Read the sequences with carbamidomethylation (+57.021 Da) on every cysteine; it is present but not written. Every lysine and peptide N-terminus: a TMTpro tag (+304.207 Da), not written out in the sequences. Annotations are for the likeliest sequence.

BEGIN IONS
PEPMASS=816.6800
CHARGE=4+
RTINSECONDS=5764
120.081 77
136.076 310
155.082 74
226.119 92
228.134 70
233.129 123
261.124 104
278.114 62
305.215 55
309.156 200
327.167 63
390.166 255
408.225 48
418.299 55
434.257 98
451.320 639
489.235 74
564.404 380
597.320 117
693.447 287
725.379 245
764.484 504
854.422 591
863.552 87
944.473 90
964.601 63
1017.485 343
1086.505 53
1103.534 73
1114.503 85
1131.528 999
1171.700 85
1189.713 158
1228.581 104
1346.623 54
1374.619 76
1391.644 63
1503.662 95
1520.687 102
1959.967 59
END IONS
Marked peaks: 451.32 = y1+; 564.40 = y2+; 693.45 = y3+; 764.48 = y4+; 863.55 = y5+; 964.60 = y6+; 1189.71 = y9+; 434.26 = b1+; 597.32 = b2+; 725.38 = b3+; 854.42 = b4+; 1017.49 = b5+; 1131.53 = b6+; 1228.58 = b7+; 1391.64 = b8+; 1520.69 = b9+; 1959.97 = b13+; 1171.70 = y9-H2O+; 1114.50 = b6-NH3+; 1374.62 = b8-NH3+; 1503.66 = b9-NH3+; 1103.53 = a6+; 155.08 = int. PG; 226.12 = int. PGA; 228.13 = int. LN; 233.13 = int. PY-CO; 261.12 = int. PY; 278.11 = int. YN; 327.17 = int. PGAT; 390.17 = int. PYE; 489.24 = int. PYEV; 136.08 = imm(Y); 305.22 = intact tag
Interpretation: EYQEYNPYEVLNLDPGATVAEIK
Confidence: high
Modified residues: only the fixed ones | Elemental formula: C136[13C]14H229N29[15N]4O47 | Calculated monoisotopic mass: 3262.6895 Da | Precursor mass error: +0.4 ppm | Intensity explained: 92% | Bonds covered: 17 of 22 | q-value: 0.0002 | Source protein: SEC63 homolog, protein translocation regulator (Sec63, A0A8I5ZYJ9) | Protein positions: 99-121 | Order taken from the database: V10-L13, P15-A17

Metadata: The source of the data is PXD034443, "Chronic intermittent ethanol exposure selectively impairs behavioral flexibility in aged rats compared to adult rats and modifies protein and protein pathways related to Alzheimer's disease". The sample was prepared from Rattus norvegicus. Sample details: material: hippocampus; time: aged (70 weeks old at start); tmt mix: ethanol gavage and water gavage rats; fraction: 20. Cleaved with trypsin. Acquired on Q Exactive HF.